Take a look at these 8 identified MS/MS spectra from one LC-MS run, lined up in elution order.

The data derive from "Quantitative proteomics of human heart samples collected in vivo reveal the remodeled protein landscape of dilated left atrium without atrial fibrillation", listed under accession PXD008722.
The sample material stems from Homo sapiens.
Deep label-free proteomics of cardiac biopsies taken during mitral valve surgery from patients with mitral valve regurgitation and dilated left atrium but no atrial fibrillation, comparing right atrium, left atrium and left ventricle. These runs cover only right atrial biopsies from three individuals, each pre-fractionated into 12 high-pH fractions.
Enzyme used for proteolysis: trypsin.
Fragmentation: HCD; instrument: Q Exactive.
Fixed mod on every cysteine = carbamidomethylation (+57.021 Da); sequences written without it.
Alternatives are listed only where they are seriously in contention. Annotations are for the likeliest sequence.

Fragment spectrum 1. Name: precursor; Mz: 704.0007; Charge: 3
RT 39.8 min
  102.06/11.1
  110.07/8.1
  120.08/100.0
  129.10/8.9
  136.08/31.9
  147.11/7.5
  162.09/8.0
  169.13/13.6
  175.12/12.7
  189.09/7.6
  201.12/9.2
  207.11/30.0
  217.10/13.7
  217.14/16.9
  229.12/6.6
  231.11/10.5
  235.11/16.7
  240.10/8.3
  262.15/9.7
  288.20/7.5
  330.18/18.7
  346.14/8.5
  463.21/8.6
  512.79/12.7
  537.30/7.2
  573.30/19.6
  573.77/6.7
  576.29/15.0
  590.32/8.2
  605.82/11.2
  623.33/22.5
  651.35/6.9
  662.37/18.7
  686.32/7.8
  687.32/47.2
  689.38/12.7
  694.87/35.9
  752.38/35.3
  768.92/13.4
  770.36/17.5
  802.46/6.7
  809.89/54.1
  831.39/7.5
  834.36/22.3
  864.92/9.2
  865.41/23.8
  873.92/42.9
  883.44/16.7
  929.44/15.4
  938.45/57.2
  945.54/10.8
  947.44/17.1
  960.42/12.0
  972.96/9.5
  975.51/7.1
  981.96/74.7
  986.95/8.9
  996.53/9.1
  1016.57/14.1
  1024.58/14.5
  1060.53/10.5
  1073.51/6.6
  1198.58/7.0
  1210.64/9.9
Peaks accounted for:
* 102.06 = E immonium
* 120.08 = F immonium
* 175.12 = y1
* 201.12 = internal-VE-CO
* 207.11 = a2
* 217.10 = b2-H2O
* 229.12 = internal-VE
* 235.11 = b2
* 346.14 = b3-H2O
* 463.21 = y3
* 537.30 = y8(2+)
* 576.29 = y4
* 651.35 = y10(2+)
* 689.38 = y5
* 694.87 = y11(2+)
* 752.38 = y12(2+)
* 802.46 = y6
* 809.89 = y13(2+)
* 864.92 = y14-H2O(2+)
* 865.41 = y14-NH3(2+)
* 873.92 = y14(2+)
* 929.44 = y15-H2O(2+)
* 938.45 = y15(2+)
* 972.96 = y16-H2O(2+)
* 981.96 = y16(2+)
Candidate peptides:
1. FSEQDDSVERDIILQCR	99%
Mods: only the fixed ones | Molecular formula: C87H140N26O33S | Calculated mass: 2108.9797 Da | Error: +0.3 ppm | Bonds covered: 13 of 16 | Precursor neutral mass: 2108.980 Da

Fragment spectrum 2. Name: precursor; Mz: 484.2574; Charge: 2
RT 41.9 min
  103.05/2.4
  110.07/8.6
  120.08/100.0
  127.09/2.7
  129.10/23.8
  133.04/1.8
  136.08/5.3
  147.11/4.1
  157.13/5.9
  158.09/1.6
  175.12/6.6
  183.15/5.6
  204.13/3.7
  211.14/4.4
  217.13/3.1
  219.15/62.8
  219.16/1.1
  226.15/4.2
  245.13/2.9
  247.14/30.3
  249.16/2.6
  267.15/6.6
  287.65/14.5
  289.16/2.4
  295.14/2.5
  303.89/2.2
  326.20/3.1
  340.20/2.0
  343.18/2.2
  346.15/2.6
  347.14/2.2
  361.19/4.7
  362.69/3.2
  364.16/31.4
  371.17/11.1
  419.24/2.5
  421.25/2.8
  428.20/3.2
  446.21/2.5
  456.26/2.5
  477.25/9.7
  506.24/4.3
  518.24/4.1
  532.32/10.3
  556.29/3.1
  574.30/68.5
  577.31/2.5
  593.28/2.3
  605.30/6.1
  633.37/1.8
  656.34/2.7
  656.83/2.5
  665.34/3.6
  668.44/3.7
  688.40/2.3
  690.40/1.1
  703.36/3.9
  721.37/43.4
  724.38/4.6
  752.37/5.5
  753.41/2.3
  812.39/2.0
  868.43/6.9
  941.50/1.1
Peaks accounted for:
* 120.08 = F immonium
* 129.10 = y1-H2O
* 133.04 = C(cam) immonium
* 147.11 = y1
* 183.15 = internal-PL-CO
* 204.13 = y2
* 211.14 = internal-PL
* 217.13 = internal-FP-CO
* 219.15 = a2
* 245.13 = internal-FP
* 247.14 = b2
* 267.15 = internal-FF-CO
* 287.65 = y5(2+)
* 295.14 = internal-FF
* 346.15 = y3-H2O
* 347.14 = y3-NH3
* 361.19 = y6(2+)
* 364.16 = y3
* 371.17 = internal-PLC
* 428.20 = internal-PLCG
* 477.25 = y4
* 518.24 = internal-FPLC
* 574.30 = y5
* 721.37 = y6
* 868.43 = y7
Candidate peptides:
1. VFFPLCGK	99%
Mods: only the fixed ones | Molecular formula: C47H70N10O10S | Calculated mass: 966.4997 Da | Error: +0.6 ppm | Bonds covered: 7 of 7 | Precursor neutral mass: 966.500 Da

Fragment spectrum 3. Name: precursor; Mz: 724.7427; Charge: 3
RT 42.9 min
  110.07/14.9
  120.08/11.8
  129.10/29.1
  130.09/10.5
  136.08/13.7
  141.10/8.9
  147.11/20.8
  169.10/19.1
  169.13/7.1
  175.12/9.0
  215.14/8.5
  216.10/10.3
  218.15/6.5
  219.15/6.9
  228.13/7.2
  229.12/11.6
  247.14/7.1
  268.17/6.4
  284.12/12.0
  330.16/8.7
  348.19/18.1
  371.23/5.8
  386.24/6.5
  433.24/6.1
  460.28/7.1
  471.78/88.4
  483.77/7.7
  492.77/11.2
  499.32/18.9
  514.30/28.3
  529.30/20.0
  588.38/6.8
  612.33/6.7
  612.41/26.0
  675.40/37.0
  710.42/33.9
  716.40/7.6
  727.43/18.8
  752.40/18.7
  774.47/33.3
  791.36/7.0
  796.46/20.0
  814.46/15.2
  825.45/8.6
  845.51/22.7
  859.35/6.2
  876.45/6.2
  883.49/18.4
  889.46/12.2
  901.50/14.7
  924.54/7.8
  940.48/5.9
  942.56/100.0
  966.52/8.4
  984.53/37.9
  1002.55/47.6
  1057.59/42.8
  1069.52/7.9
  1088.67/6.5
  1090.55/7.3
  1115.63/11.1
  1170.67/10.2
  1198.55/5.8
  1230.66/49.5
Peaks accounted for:
* 129.10 = y1-H2O
* 130.09 = y1-NH3
* 147.11 = y1
* 169.10 = b2-NH3
* 215.14 = internal-TI
* 218.15 = y2
* 229.12 = internal-ID
* 268.17 = internal-PAV
* 284.12 = internal-DPA
* 330.16 = internal-TID
* 371.23 = internal-KEL
* 386.24 = b4
* 460.28 = y4
* 471.78 = y9(2+)
* 492.77 = b10-H2O(2+)
* 499.32 = b5
* 529.30 = y10(2+)
* 588.38 = y5
* 612.33 = internal-PAVSKE
* 612.41 = b6
* 675.40 = y6
* 727.43 = b7
* 774.47 = y7
* 796.46 = b8-H2O
* 814.46 = b8
* 845.51 = y8
* 883.49 = b9-H2O
* 901.50 = b9
* 942.56 = y9
* 984.53 = b10-H2O
* 1002.55 = b10
* 1057.59 = y10
* 1115.63 = b11
* 1170.67 = y11
* 1230.66 = b12
Candidate peptides:
1. KGSLLIDSSTIDPAVSKELAK	99%
Mods: none | Molecular formula: C95H166N24O33 | Calculated mass: 2171.2049 Da | Error: +0.6 ppm | Bonds covered: 16 of 20 | Precursor neutral mass: 2171.206 Da

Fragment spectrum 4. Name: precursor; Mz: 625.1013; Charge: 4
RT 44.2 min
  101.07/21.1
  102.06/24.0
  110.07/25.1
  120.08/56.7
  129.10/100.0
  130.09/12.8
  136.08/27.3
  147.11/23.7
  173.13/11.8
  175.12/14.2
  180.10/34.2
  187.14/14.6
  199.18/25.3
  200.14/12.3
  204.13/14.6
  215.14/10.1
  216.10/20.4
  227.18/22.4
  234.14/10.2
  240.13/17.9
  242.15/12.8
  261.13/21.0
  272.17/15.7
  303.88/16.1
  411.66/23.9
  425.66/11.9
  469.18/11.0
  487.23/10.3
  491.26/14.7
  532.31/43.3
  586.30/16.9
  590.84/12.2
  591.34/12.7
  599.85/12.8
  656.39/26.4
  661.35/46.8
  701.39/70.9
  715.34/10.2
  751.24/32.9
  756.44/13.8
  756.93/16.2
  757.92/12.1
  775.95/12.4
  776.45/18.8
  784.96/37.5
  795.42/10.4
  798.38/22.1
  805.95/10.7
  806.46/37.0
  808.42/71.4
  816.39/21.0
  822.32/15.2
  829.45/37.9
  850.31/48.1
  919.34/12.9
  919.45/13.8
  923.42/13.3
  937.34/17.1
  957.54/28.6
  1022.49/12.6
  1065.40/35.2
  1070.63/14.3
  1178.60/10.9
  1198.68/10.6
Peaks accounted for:
* 101.07 = Q immonium
* 102.06 = E immonium
* 175.12 = y1
* 180.10 = y3-H2O(2+)
* 487.23 = b4
* 491.26 = y4
* 586.30 = b5
* 590.84 = y10-H2O(2+)
* 591.34 = y10-NH3(2+)
* 599.85 = y10(2+)
* 656.39 = y11(2+)
* 701.39 = y6
* 715.34 = b6
* 756.44 = y13(2+)
* 775.95 = y14-H2O(2+)
* 776.45 = y14-NH3(2+)
* 784.96 = y14(2+)
* 798.38 = b7-H2O
* 816.39 = b7
* 829.45 = y7
* 957.54 = y8
* 1070.63 = y9
* 1198.68 = y10
Candidate peptides:
1. KNPM(+15.99)VETLGTVLQLKQPLNTTR	99%
Mods: oxidation on M4 | Molecular formula: C108H189N31O34S | Calculated mass: 2496.3734 Da | Error: +1.1 ppm | Bonds covered: 14 of 21 | Precursor neutral mass: 2496.376 Da

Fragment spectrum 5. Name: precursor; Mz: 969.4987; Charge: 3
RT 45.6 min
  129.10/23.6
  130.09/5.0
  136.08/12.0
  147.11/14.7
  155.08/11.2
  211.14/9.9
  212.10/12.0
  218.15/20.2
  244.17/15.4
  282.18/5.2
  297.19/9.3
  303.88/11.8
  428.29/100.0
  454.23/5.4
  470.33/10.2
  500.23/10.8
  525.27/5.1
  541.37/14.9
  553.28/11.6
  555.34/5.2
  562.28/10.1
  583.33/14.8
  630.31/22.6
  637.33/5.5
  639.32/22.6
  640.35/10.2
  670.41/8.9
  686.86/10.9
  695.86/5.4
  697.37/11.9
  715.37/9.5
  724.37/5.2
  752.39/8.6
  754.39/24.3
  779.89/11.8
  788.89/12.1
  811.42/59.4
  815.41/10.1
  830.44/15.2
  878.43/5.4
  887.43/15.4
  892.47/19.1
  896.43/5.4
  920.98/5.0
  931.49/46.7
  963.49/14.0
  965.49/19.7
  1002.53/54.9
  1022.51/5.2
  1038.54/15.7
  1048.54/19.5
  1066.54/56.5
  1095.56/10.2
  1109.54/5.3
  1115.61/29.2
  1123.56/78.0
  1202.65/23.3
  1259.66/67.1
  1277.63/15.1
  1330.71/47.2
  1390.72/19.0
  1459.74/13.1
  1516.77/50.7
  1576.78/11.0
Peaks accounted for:
* 129.10 = y1-H2O
* 130.09 = y1-NH3
* 147.11 = y1
* 155.08 = internal-GP
* 211.14 = internal-LP
* 212.10 = internal-GGP
* 218.15 = y2
* 282.18 = internal-PLA
* 428.29 = y4
* 454.23 = internal-PGLGE
* 525.27 = internal-PGLGEA
* 541.37 = y5
* 553.28 = b14-H2O(2+)
* 555.34 = a6
* 562.28 = b14(2+)
* 583.33 = b6
* 630.31 = b16-H2O(2+)
* 639.32 = b16(2+)
* 640.35 = b7
* 670.41 = y6
* 686.86 = b17-H2O(2+)
* 695.86 = b17(2+)
* 697.37 = b8
* 715.37 = b18-H2O(2+)
* 724.37 = b18(2+)
* 754.39 = b9
* 779.89 = b19-H2O(2+)
* 788.89 = b19(2+)
* 811.42 = b10
* 815.41 = b20-H2O(2+)
* 830.44 = y7
* 887.43 = b22-H2O(2+)
* 892.47 = y18(2+)
* 896.43 = b22(2+)
* 920.98 = y19(2+)
* 931.49 = y8
* 963.49 = p-H2O(3+)
* 965.49 = b12
* 1002.53 = y9
* 1038.54 = a13
* 1048.54 = y22(2+)
* 1066.54 = b13
* 1095.56 = a14
* 1115.61 = y10
* 1123.56 = b14
* 1202.65 = y11
* 1259.66 = y12
* 1277.63 = b16
* 1330.71 = y13
* 1390.72 = b17
* 1459.74 = y14
* 1516.77 = y15
* 1576.78 = b19
Candidate peptides:
1. AVRGQAGGGGPGTGPGLGEAGSLATCELPLAK	99%
Mods: only the fixed ones | Molecular formula: C122H204N38O42S | Calculated mass: 2905.4716 Da | Error: +0.9 ppm | Bonds covered: 23 of 31 | Precursor neutral mass: 2905.474 Da

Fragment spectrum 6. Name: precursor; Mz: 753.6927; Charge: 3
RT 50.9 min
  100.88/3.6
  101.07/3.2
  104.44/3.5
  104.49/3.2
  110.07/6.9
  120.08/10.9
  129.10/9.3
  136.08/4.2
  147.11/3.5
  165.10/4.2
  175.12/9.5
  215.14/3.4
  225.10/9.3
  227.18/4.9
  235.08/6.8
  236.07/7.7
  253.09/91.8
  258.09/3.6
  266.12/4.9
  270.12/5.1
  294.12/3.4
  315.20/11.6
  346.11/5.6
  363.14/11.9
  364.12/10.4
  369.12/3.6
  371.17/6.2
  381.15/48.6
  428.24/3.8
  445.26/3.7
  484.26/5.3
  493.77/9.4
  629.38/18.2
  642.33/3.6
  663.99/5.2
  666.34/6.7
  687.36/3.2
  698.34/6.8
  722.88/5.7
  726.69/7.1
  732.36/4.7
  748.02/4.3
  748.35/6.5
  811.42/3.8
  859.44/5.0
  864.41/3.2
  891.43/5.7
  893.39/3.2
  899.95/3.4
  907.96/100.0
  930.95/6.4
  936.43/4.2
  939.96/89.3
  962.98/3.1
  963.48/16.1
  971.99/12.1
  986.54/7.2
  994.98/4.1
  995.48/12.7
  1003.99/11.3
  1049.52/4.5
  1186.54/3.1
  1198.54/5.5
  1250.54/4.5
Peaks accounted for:
* 101.07 = Q immonium
* 110.07 = H immonium
* 120.08 = F immonium
* 175.12 = y1
* 225.10 = a2
* 227.18 = internal-II
* 235.08 = b2-H2O
* 253.09 = b2
* 258.09 = internal-PC
* 266.12 = internal-HQ
* 315.20 = y6(2+)
* 363.14 = b3-H2O
* 364.12 = b3-NH3
* 371.17 = internal-PCI
* 381.15 = b3
* 428.24 = y4-NH3
* 445.26 = y4
* 484.26 = internal-PCII
* 493.77 = y9(2+)
* 629.38 = y6
* 666.34 = y12-CH4SO(2+)
* 698.34 = y12(2+)
* 732.36 = p-CH4SO(3+)
* 748.02 = p-NH3(3+)
* 748.35 = p-NH3(3+) 13C
* 811.42 = y14(2+)
* 859.44 = y15-CH4SO(2+)
* 864.41 = b7
* 891.43 = y15(2+)
* 907.96 = y16-CH4SO(2+)
* 930.95 = y16-H2O(2+)
* 936.43 = b16(2+)
* 939.96 = y16(2+)
* 971.99 = y17-CH4SO(2+)
* 986.54 = y9
* 994.98 = y17-H2O(2+)
* 995.48 = y17-NH3(2+)
* 1003.99 = y17(2+)
Candidate peptides:
1. DHQPCIIFM(+15.99)DEIDAIGGRR	99%
Mods: oxidation on M9 | Molecular formula: C95H151N29O31S2 | Calculated mass: 2258.0572 Da | Error: -0.4 ppm | Bonds covered: 10 of 18 | Precursor neutral mass: 2258.056 Da

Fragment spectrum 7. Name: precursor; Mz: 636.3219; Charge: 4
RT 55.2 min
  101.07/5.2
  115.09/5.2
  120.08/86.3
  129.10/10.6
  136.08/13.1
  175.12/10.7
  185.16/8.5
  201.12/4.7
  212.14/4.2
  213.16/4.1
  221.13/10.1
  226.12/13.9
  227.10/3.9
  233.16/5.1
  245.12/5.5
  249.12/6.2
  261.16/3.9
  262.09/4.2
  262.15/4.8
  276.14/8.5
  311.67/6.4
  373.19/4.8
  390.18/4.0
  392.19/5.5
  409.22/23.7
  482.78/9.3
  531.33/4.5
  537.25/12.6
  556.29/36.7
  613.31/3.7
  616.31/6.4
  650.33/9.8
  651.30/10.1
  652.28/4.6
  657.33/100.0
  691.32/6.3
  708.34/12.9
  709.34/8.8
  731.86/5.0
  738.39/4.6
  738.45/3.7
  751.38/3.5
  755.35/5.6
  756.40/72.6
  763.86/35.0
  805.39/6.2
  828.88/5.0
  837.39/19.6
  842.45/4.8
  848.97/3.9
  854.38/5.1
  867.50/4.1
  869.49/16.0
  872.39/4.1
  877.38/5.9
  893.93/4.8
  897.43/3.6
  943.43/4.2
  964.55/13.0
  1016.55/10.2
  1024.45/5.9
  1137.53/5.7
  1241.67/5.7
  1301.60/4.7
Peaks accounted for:
* 101.07 = Q immonium
* 120.08 = F immonium
* 175.12 = y1
* 185.16 = internal-LV-CO
* 201.12 = internal-VT
* 212.14 = b2-CH4SO
* 213.16 = internal-LV
* 221.13 = internal-TF-CO
* 226.12 = internal-PQ
* 233.16 = internal-FI-CO
* 245.12 = y2-NH3
* 249.12 = internal-TF
* 261.16 = internal-FI
* 262.09 = internal-TC
* 262.15 = y2
* 276.14 = b2
* 373.19 = internal-PQF
* 390.18 = b3
* 392.19 = y3-NH3
* 409.22 = y3
* 537.25 = b4
* 556.29 = y4
* 650.33 = b5
* 651.30 = b10(2+)
* 657.33 = y5
* 691.32 = b11-NH3(2+)
* 738.39 = y6-H2O
* 751.38 = b6
* 755.35 = b12-NH3(2+)
* 756.40 = y6
* 763.86 = b12(2+)
* 828.88 = b13-NH3(2+)
* 837.39 = b13(2+)
* 869.49 = y7
* 893.93 = b14(2+)
* 1016.55 = y8
* 1241.67 = y10
* 1301.60 = b10
Candidate peptides:
1. M(+15.99)KNFITCFKDPQFLVTFFSR	99%
Mods: oxidation on M1 | Molecular formula: C119H176N28O30S2 | Calculated mass: 2541.2549 Da | Error: +1.4 ppm | Bonds covered: 14 of 19 | Precursor neutral mass: 2541.258 Da

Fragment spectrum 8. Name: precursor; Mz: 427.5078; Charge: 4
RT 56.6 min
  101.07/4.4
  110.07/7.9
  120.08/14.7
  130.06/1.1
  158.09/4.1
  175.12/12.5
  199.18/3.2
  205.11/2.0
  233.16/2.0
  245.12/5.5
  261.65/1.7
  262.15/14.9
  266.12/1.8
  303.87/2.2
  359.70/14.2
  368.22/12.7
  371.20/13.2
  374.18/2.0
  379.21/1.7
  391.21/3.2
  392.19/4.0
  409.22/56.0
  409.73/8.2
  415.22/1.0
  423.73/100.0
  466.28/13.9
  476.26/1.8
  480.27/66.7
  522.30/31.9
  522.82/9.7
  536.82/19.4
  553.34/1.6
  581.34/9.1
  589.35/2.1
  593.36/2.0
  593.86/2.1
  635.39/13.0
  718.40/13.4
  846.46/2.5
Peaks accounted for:
* 101.07 = Q immonium
* 110.07 = H immonium
* 120.08 = b2-NH3(2+)
* 158.09 = y1-NH3
* 175.12 = y1
* 205.11 = y3(2+)
* 245.12 = y2-NH3
* 261.65 = y4(2+)
* 262.15 = y2
* 266.12 = internal-HQ
* 359.70 = b6(2+)
* 371.20 = b3
* 379.21 = internal-LHQ
* 391.21 = y3-H2O
* 392.19 = y3-NH3
* 409.22 = y3
* 415.22 = b7-NH3(2+)
* 423.73 = b7(2+)
* 476.26 = internal-PLHQ
* 480.27 = b8(2+)
* 522.30 = y4
* 536.82 = b9(2+)
* 553.34 = a5
* 581.34 = b5
* 589.35 = internal-PLHQL
* 593.36 = b10(2+)
* 593.86 = b10(2+) 13C
* 635.39 = y5
* 718.40 = b6
* 846.46 = b7
Candidate peptides:
1. RVDPLHQLILLFSR	99%
Mods: none | Molecular formula: C79H131N23O19 | Calculated mass: 1705.9992 Da | Error: +1.7 ppm | Bonds covered: 10 of 13 | Precursor neutral mass: 1706.002 Da